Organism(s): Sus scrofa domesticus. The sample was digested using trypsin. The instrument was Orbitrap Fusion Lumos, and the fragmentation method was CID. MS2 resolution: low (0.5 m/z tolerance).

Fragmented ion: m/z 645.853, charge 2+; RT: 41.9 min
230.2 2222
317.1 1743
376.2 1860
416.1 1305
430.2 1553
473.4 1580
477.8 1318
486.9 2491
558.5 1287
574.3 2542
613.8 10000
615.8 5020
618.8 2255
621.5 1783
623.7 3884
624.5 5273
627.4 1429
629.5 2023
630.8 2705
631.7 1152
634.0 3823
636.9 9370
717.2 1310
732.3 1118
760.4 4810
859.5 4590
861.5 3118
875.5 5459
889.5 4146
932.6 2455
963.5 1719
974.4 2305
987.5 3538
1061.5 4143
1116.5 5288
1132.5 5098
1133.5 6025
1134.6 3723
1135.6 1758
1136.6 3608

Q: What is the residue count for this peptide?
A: It has 9 residues.

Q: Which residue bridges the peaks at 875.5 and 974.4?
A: The residue mass of valine (V) is 99.1, which matches the gap of 98.9.

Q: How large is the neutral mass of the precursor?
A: By the relation M = (m/z − 1.00728) × 2, M is 1289.691 Da.

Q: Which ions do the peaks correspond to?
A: 317.1 -> b1, 473.4 -> b3, 574.3 -> b4, 636.9 -> p-H2O++, 717.2 -> y5, 760.4 -> b5, 859.5 -> b6, 875.5 -> y7, 974.4 -> y8, 987.5 -> b7, 1116.5 -> b8

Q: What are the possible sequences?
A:
1. (tmt)-SVGTWVQER - 99%

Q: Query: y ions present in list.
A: y5, y7 and y8.

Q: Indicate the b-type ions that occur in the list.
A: b1, b3, b4, b5, b6, b7 and b8.

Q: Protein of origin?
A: KN motif and ankyrin repeat domain-containing protein 2 (KANK2, A0A4X1VJ09), residues 266 to 274; number of other genes with the same peptide: 4.